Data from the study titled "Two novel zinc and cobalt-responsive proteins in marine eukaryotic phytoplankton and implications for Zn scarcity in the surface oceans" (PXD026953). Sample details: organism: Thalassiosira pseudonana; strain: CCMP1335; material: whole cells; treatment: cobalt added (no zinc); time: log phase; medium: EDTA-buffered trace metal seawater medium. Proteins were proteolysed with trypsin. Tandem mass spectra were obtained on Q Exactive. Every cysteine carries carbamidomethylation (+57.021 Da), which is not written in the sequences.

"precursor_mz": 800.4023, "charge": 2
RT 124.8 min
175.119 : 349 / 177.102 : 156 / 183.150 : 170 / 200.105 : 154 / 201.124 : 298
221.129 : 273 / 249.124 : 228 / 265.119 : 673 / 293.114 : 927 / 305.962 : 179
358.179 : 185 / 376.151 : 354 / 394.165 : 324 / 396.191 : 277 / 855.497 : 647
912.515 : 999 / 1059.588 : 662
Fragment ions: y9+ 855.497; y10+ +G 912.515; y11+ +F 1059.588; b2+ +YE 293.114; b3+ +T 394.165; b3-H2O+ 376.151; a2+ 265.119; internal TF-CO 221.129; internal TF 249.124; internal TFF 396.191
Ranked matches:
#1 YETFFGPGVGAEVVK, probable
Formula: C76H110N16O22; Theoretical neutral mass: 1598.7981 Da; Error: -5.0 ppm; Intensity explained: 78%; Measured neutral mass: 1598.790 Da; Order not shown by the fragments: Y1-E2, P7-K15